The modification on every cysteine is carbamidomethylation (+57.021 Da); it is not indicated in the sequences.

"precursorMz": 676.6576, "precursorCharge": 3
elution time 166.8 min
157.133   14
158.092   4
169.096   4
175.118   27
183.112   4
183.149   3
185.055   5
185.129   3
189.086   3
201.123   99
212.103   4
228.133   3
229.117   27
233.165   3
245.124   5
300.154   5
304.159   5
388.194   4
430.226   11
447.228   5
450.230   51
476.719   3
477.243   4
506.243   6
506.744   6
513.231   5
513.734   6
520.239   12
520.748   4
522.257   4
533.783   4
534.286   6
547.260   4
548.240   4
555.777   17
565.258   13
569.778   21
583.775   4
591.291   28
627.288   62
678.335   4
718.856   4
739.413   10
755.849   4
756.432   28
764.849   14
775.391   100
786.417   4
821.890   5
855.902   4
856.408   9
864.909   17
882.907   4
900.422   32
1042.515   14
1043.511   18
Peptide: DIASLGIYPAVDPLDSTSR with a calcium ion in place of two protons (+37.947 Da) (unlocalised)
Confidence in the match: possible
Labelled peaks: 175.118 y1, 450.230 y4, 565.258 y5, 678.335 y6, 775.391 y7, 388.194 y7++, 764.849 y14++, 864.909 y16++, 900.422 y17++, 229.117 b2, 300.154 b3, 158.092 y1-NH3, 245.124 y2-NH3, 755.849 y14-H2O++, 855.902 y16-H2O++, 201.123 a2, 157.133 int(IA-CO), 169.096 int(PA), 185.129 int(IA), 189.086 int(ST)

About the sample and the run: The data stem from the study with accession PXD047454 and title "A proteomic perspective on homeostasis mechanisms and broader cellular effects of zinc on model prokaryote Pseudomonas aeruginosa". Source species: Pseudomonas aeruginosa PAO1. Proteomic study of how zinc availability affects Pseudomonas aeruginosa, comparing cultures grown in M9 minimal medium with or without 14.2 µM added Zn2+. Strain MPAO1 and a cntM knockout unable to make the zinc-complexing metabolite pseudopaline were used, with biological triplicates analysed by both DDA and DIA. Conditions of this sample: material: cells; medium: M9 minimal medium; time: 16 h (mid-log phase). Enzyme used for proteolysis: trypsin. Recorded on Q Exactive.